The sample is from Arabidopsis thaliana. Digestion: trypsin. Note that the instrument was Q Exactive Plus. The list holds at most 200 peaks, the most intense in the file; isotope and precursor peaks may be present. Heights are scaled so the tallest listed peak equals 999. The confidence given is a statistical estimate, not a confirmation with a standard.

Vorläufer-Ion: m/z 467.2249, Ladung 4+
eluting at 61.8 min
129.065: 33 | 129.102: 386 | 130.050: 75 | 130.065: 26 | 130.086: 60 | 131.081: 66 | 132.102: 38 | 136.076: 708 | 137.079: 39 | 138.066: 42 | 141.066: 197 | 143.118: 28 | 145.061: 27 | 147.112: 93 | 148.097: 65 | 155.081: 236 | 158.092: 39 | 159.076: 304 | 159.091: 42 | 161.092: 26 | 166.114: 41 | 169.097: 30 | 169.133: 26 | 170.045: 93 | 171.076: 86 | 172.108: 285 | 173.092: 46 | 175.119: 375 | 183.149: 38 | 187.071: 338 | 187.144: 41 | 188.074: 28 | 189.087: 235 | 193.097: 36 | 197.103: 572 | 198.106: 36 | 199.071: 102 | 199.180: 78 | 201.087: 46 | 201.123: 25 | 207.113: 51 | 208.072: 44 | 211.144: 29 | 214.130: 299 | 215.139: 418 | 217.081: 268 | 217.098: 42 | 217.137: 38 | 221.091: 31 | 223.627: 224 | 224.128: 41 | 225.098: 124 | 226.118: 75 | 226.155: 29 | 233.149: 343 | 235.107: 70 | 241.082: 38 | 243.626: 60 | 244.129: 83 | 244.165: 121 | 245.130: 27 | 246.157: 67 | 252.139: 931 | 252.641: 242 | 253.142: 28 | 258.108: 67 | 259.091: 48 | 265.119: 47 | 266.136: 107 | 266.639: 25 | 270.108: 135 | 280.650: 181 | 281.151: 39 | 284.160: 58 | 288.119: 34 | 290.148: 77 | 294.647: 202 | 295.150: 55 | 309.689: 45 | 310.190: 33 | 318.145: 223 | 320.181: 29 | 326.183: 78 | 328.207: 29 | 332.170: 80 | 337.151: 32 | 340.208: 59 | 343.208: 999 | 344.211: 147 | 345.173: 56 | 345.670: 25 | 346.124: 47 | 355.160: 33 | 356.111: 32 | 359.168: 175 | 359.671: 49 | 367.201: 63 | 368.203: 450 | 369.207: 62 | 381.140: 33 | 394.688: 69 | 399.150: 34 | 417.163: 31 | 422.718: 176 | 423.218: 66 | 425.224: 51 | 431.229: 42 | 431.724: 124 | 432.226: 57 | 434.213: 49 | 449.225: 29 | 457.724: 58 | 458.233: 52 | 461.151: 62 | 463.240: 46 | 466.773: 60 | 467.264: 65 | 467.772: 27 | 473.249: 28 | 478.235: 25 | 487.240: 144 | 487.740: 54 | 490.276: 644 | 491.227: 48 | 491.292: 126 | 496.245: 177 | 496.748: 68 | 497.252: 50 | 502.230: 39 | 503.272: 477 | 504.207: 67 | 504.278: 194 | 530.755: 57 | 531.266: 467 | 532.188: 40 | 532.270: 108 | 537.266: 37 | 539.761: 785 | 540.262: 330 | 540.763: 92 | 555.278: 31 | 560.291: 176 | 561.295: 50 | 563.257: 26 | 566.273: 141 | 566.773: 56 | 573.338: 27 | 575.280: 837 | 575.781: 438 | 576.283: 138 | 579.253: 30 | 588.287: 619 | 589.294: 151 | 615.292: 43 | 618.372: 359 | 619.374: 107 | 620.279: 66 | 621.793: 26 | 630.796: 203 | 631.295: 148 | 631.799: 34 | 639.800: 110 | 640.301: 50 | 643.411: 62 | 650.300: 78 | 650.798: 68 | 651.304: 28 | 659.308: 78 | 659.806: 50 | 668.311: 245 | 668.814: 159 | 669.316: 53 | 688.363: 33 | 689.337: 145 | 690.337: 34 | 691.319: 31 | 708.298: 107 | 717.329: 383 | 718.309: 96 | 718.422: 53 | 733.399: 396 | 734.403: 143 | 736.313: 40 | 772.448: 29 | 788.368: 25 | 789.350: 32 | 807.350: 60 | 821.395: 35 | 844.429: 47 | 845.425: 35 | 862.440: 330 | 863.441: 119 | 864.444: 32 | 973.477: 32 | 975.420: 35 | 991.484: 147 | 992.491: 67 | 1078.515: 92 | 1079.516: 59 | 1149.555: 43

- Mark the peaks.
  131.081 [AS-CO internal], 136.076 [imm Y], 137.079 [imm Y+i], 141.066 [AS-H2O internal], 155.081 [PG internal], 158.092 [y1-NH3], 159.076 [AS internal], 169.097 [PA internal], 172.108 [y3^2], 173.092 [EA-CO internal], 175.119 [y1], 187.071 [GE internal], 188.074 [GE internal+i], 189.087 [SE-CO internal], 193.097 [GY-CO internal], 197.103 [b2-NH3], 198.106 [b2-NH3+i], 199.071 [SE-H2O internal], 201.087 [EA internal], 214.130 [b2], 217.081 [SE internal], 221.091 [GY internal], 241.082 [EE-H2O internal], 244.129 [DK internal], 245.130 [FP internal], 246.157 [y2], 258.108 [GEA internal], 259.091 [EE internal], 266.136 [b5^2], 266.639 [b5^2+i], 270.108 [EAS-H2O internal], 288.119 [EAS internal], 294.647 [b6^2], 295.150 [b6^2+i], 309.689 [y5^2], 310.190 [y5^2+i], 318.145 [PGY internal], 326.183 [y3-NH3], 340.208 [a4], 343.208 [y3], 344.211 [y3+i], 346.124 [SEE internal], 359.168 [b7^2], 359.671 [b7^2+i], 367.201 [y6^2], 368.203 [b4], 369.207 [b4+i], 394.688 [b8^2], 417.163 [EASE internal], 422.718 [y7-H2O^2], 423.218 [y7-H2O^2+i], 431.724 [y7^2], 432.226 [y7^2+i], 461.151 [SEED internal], 473.249 [y4-NH3], 487.240 [y8-H2O^2], 487.740 [y8-H2O^2+i], 490.276 [y4], 496.245 [y8^2], 496.748 [y8^2+i], 497.252 [y8^2+2i], 503.272 [a5], 504.207 [PGYGE internal], 504.278 [a5+i], 530.755 [y9-H2O^2], 531.266 [b5], 532.270 [b5+i], 539.761 [y9^2], 540.262 [y9^2+i], 540.763 [y9^2+2i], 560.291 [a6], 561.295 [a6+i], 566.273 [y10-H2O^2], 566.773 [y10-H2O^2+i], 575.280 [y10^2], 575.781 [y10^2+i], 576.283 [y10^2+2i], 588.287 [b6], 589.294 [b6+i], 618.372 [y5], 619.374 [y5+i], 630.796 [y11-H2O^2], 631.295 [y11-H2O^2+i], 631.799 [y11-H2O^2+2i], 639.800 [y11^2], 640.301 [y11^2+i], 659.308 [y12-H2O^2], 659.806 [y12-H2O^2+i], 668.311 [y12^2], 668.814 [y12^2+i], 669.316 [y12^2+2i], 689.337 [a7], 690.337 [a7+i], 717.329 [b7], 733.399 [y6], 734.403 [y6+i], 788.368 [b8], 844.429 [y7-H2O], 845.425 [y7-H2O+i], 862.440 [y7], 863.441 [y7+i], 864.444 [y7+2i], 973.477 [y8-H2O], 991.484 [y8], 992.491 [y8+i], 1078.515 [y9], 1079.516 [y9+i], 1149.555 [y10]

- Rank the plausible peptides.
  GRPGYGEASEEDKFPAR
Confidence: 99%
Lower-ranked matches: none

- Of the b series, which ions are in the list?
  b2, b4, b5, b6, b7 and b8.

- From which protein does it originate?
  Low-temperature-induced 78 kDa protein (RD29A, Q06738), residues 432 to 448 (shared; other genes: 3).

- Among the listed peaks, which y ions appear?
  y1, y2, y3, y4, y5, y6, y7, y8, y9, y10, y11 and y12.

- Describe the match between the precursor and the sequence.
  Theoretical m/z = 467.2249, thus error = +0.1 ppm.